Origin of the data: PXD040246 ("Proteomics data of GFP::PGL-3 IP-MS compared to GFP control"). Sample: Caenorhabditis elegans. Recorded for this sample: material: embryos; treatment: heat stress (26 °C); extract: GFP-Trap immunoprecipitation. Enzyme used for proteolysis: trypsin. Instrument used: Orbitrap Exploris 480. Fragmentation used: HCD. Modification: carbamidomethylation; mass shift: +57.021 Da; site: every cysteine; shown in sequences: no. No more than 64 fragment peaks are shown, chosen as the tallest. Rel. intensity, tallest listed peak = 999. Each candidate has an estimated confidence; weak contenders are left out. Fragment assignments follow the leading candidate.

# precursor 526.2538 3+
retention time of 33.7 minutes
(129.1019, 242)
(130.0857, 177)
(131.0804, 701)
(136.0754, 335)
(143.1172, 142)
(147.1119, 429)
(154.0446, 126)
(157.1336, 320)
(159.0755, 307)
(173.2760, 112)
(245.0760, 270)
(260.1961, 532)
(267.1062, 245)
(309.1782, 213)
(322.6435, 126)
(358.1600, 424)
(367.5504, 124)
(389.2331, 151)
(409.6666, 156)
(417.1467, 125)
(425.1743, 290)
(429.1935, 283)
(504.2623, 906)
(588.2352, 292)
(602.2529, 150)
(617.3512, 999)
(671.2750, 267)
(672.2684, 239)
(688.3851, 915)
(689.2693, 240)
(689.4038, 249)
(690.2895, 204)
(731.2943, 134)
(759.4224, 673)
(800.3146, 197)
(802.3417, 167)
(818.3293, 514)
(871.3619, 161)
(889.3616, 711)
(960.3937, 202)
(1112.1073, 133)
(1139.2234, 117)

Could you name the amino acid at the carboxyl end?
K = lysine.

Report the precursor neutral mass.
Applying (m/z − 1.00728) × 3 yields 1575.740 Da.

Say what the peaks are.
129.1019  y1-H2O
130.0857  y1-NH3
131.0804  a2
136.0754  imm Y
147.1119  y1
159.0755  b2
245.0760  int(DE)
260.1961  y2
267.1062  int(EH)
309.1782  y5^2
358.1600  int(LDE)
389.2331  y3
409.6666  b7^2
425.1743  b4
429.1935  int(ALDE)
504.2623  y4
588.2352  b5
617.3512  y5
671.2750  b6-H2O
688.3851  y6
759.4224  y7
800.3146  b7-H2O
818.3293  b7
871.3619  b8-H2O
889.3616  b8
960.3937  b9

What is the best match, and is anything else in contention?
SAEHYTEAALDEIK
Certainty: 99%
Not ruled out: none

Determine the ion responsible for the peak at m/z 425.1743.
The ion b4 gives the peak at m/z 425.1743; it corresponds to the first 4 residues (SAEH), charge 1+.

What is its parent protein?
Serine/threonine-protein kinase spk-1 (spk-1, Q03563), residues 455 to 468.